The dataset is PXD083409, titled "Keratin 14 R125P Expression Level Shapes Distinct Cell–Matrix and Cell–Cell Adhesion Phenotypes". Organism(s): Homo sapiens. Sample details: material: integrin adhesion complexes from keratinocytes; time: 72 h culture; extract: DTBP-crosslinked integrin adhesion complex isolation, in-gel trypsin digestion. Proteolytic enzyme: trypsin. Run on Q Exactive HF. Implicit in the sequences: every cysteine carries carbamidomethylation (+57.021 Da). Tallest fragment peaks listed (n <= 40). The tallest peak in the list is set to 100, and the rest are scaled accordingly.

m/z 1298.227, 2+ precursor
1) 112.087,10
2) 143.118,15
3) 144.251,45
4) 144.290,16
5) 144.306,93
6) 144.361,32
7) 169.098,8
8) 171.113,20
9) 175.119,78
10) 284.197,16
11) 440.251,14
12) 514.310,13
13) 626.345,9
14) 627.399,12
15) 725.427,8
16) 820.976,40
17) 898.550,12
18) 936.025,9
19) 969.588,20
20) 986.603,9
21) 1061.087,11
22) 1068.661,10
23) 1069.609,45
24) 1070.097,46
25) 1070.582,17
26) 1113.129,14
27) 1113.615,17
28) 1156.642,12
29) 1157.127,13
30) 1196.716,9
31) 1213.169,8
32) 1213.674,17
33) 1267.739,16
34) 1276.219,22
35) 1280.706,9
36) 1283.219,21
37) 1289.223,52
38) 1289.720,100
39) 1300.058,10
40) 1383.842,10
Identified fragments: Imm-R-NH3 at 112.087, a2 at 143.118, PA internal at 169.098, b2 at 171.113, y1 at 175.119, b3 at 284.197, b5-H2O at 440.251, y4-NH3 at 514.310, b7 at 626.345, y5-NH3 at 627.399, b8 at 725.427, y15++ at 820.976, y8-NH3 at 898.550, y17++ at 936.025, y9-NH3 at 969.588, y9 at 986.603, y20-NH3++ at 1061.087, y10-NH3 at 1068.661, y20++ at 1069.609, y21++ at 1113.129, y22++ at 1156.642, y11-NH3 at 1196.716, y23++ at 1213.169, y23++ isotope at 1213.674, y12-NH3 at 1267.739, precursor-H2O++ at 1289.223, precursor-NH3++ at 1289.720, y13 at 1383.842
Top hit: AVLSSPAVTEQEVAQVASAILSLRR [good]
PTMs: none; Molecular formula: C112H195N33O37; Share of listed intensity explained: 64%; Backbone bonds with an ion: 10 of 24; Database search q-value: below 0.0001; Source protein: Laminin subunit beta-3 (LAMB3, Q13751); Protein positions: 636-660; Species: Homo sapiens; Observed mass: 2594.439 Da; Order not fixed by the main ion series: A1-V2, P6-A7, T9-E10, Q11-E12, V13-V16, A17-R24